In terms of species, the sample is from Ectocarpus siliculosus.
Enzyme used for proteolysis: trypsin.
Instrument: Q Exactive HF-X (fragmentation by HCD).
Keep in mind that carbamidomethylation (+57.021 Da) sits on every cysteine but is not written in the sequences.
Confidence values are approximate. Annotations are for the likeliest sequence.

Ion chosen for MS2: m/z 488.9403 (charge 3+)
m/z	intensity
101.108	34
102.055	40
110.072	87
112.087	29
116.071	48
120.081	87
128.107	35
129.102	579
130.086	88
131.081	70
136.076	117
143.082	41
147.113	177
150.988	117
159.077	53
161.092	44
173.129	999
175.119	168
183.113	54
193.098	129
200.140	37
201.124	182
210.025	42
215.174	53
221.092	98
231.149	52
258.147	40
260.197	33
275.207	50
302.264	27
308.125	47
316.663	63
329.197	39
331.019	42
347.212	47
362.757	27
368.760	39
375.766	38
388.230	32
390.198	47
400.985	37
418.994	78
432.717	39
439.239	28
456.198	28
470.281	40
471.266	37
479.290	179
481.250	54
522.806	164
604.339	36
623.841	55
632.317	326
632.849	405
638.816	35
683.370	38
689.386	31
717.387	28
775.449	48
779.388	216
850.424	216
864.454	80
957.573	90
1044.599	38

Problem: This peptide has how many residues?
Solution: Number of residues: 13.

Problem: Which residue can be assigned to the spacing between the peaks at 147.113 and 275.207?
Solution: The gap equals 128.094 and corresponds to lysine (K), which has a residue mass of 128.095.

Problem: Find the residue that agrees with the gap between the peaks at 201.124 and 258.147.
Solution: Taking the difference yields 57.023, in agreement with glycine (G), residue mass 57.021.

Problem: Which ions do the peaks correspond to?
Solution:
147.11,y1
275.21,y2
957.57,y8
479.29,y8²⁺
1044.60,y9
522.81,y9²⁺
604.34,y10²⁺
632.85,y11²⁺
689.39,y12²⁺
201.12,b2
258.15,b3
129.10,y1-H2O
130.09,y1-NH3
470.28,y8-H2O²⁺
623.84,y11-H2O²⁺
183.11,b2-H2O
173.13,a2
193.10,internal-GY-CO
221.09,internal-GY
308.13,internal-GYS
683.37,internal-PTKDQL
101.11,Imm-K
136.08,Imm-Y

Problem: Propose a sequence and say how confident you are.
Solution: SLGYSPTKDQLKK
Match confidence: 0.99

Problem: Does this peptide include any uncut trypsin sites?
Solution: Missed cleavage count: 2; located after K8 and K12.

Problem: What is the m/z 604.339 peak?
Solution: What appears at m/z 604.339 is y10²⁺, namely the last 10 residues (YSPTKDQLKK), charge 2+.

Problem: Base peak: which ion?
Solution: The identity of the m/z 173.129 peak is a2: the first 2 residues (SL), charge 1+, minus CO.

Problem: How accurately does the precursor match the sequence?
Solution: The m/z should be 488.9401 in theory, so the error is +0.5 ppm.